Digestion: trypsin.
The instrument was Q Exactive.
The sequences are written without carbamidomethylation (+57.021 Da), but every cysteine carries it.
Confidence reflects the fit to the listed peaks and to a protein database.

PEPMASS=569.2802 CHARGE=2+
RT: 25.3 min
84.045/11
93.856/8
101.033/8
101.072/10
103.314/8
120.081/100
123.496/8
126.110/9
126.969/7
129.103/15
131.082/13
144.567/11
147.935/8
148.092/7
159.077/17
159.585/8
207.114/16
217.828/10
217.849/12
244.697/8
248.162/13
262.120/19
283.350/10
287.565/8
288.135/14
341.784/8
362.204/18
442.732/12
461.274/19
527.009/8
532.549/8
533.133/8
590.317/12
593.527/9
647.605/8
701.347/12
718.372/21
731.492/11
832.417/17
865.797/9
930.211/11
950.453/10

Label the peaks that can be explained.
248.162 → y2 +TK
362.204 → y3 +N
461.274 → y4 +V
590.317 → y5 +E
718.372 → y6 +Q
832.417 → y7 +N
159.077 → b2 +AS
129.103 → y1-H2O
701.347 → y6-NH3
288.135 → b3-H2O
131.082 → a2
262.120 → int(FN)
84.045 → immonium E-H2O
101.072 → immonium Q
120.081 → immonium F

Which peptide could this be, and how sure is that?
ASFNQEVNTK (confidence 99%)